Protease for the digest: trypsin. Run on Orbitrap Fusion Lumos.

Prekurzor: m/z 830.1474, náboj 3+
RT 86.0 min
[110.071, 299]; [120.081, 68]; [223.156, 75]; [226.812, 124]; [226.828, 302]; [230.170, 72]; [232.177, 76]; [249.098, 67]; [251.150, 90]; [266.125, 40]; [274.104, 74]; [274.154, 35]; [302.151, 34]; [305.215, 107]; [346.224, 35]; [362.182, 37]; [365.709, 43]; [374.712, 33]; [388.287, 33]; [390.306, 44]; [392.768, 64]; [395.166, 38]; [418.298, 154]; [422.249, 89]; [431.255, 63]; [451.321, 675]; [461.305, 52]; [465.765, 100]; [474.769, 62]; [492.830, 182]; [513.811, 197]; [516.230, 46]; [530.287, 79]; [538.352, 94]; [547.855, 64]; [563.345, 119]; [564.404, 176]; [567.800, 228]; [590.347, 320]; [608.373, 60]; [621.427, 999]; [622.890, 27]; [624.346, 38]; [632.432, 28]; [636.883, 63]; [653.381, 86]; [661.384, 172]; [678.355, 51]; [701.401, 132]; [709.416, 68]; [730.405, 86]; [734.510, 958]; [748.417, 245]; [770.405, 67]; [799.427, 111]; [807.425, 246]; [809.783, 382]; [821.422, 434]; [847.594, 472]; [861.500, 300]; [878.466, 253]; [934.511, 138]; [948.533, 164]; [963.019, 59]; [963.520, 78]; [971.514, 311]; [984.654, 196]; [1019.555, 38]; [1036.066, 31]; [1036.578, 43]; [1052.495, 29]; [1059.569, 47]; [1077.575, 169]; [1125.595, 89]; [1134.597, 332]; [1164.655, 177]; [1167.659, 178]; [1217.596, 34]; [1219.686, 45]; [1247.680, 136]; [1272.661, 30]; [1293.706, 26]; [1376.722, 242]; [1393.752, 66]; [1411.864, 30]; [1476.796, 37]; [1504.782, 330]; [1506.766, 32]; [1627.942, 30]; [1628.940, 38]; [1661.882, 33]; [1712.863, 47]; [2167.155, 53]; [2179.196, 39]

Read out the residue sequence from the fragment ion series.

Precursor m/z 830.1474 at 3+ works out to 2487.420 Da neutral mass.

Here is the y series, read from the C-terminus and starting from water plus a proton (19.018):
y1 451.321: +432.303 = K(+304.21)
y2 564.404: +113.083 = L/I
y3 621.427: +57.023 = G
y4 734.510: +113.083 = L/I
y5 847.594: +113.084 = L/I
y6 984.654: +137.060 = H
y? 1411.864: +427.210 = a gap of unknown composition
y? 1627.942: +216.078 = a gap (could be C + L/I, or D + T, or E + S, in either order)
Difference between MH+ and the last y ion: 860.49 = a gap of unknown composition

The b ladder begins at 1.007 (a proton) and is read from the N-terminus:
b1 418.298: +417.291 = L/I with the terminal +304.21
b3 590.347: +172.049 = a gap (could be D + G, in either order)
b4 661.384: +71.037 = A
b5 748.417: +87.033 = S
b6 861.500: +113.083 = L/I
b7 948.533: +87.033 = S
b8 1077.575: +129.042 = E
b9 1134.597: +57.022 = G
b10 1247.680: +113.083 = L/I
b11 1376.722: +129.042 = E
b12 1504.782: +128.060 = Q

Reading, N- to C-terminus: (tmtpro)-L{172.049}ASLSEGLEQHLLGLK(tmtpro) (unresolved stretches are given as masses). Each L may be isoleucine.

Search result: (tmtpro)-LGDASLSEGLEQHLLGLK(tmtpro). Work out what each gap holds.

172.049 = GD (calculated 172.048)
The whole peptide comes to 2487.419 Da, against 2487.420 measured.

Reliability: 99%
Fragment annotation:
m/z 621.427: y3
m/z 734.510: y4
m/z 451.321: y1
m/z 847.594: y5
m/z 821.422: b13²⁺
m/z 1134.597: b9
m/z 1504.782: b12
m/z 590.347: b3
m/z 861.500: b6
m/z 110.071: imm(H)
m/z 748.417: b5
m/z 1376.722: b11
m/z 984.654: y6
m/z 492.830: y6²⁺
m/z 564.404: y2
m/z 661.384: b4
m/z 1077.575: b8
m/z 948.533: b7
m/z 418.298: b1
m/z 934.511: b15²⁺
m/z 1247.680: b10
m/z 305.215: whole tag
m/z 251.150: HL internal
m/z 730.405: b5-H2O
m/z 963.520: b16²⁺ iso1
m/z 223.156: HL-CO internal
m/z 274.104: DAS internal
m/z 963.019: b16²⁺
m/z 1059.569: b8-H2O
m/z 1219.686: a10
m/z 390.306: a1
m/z 266.125: QH internal
m/z 1628.940: y12 iso1
m/z 1019.555: b17²⁺
m/z 395.166: EQH internal
m/z 1476.796: a12
m/z 1036.066: y17²⁺
m/z 1627.942: y12
m/z 1411.864: y10